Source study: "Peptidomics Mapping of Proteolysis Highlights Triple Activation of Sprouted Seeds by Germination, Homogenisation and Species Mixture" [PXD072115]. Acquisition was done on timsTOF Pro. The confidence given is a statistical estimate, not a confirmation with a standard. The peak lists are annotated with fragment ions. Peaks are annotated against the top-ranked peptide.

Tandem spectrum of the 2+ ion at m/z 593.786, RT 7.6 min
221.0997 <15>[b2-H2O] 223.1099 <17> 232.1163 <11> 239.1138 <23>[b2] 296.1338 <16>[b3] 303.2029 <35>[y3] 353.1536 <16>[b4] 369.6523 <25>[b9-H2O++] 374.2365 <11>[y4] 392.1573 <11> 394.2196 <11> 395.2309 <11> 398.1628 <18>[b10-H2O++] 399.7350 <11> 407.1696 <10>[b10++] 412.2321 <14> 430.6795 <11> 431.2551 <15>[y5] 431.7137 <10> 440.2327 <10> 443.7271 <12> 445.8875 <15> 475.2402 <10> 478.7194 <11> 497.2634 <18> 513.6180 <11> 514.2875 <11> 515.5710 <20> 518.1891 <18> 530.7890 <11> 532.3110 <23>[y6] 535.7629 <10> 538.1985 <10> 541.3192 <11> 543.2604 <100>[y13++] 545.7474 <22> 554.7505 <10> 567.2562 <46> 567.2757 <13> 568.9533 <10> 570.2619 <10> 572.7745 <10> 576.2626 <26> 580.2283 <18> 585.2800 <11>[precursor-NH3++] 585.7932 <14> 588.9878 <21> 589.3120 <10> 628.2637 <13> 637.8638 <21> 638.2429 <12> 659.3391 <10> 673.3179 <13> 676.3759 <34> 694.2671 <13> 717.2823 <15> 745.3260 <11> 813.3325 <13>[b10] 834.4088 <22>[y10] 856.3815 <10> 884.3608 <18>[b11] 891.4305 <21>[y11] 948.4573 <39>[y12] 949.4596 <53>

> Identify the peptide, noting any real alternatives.
THGGGGGMTGAVGK (confident, 99%)

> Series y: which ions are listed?
y3, y4, y5, y6, y10, y11, y12 and y13.

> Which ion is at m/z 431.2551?
Peak at m/z 431.2551, assigned y5: the last 5 residues (GAVGK), charge 1+.

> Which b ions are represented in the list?
b2, b3, b4, b10 and b11.